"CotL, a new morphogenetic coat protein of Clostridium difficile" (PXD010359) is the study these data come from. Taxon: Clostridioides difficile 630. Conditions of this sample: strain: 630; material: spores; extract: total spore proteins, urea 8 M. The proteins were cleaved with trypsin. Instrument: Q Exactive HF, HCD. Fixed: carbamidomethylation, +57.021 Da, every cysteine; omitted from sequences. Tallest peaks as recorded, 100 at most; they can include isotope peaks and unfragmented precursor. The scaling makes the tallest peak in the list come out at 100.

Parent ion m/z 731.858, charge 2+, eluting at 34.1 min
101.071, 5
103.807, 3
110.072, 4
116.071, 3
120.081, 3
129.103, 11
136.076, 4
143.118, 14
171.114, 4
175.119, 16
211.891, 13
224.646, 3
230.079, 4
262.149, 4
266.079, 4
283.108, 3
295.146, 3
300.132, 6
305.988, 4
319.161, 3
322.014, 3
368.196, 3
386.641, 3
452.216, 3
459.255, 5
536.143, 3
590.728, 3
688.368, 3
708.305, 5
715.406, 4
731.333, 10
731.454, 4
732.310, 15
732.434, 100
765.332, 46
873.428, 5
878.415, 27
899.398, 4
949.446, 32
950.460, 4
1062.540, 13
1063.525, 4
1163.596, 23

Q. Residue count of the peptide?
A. Its length is 14 residues.

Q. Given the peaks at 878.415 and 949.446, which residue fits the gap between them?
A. Here the gap is 71.031, a match for alanine (A) with its residue mass of 71.037.

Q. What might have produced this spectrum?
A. NGQTLALGCGQTSR (firm, 99%)

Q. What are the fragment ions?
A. y7 765.332, y9 949.446, y8 878.415, y11 1163.596, y1 175.119, int LG-CO 143.118, y10 1062.540, b3 300.132, Q immonium 101.071, y6 708.305, y2 262.149, int LG 171.114, b3-NH3 283.108

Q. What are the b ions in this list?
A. b3.

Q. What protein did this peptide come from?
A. Bifunctional purine biosynthesis protein PurH (purH, Q18CW0), residues 420 to 433.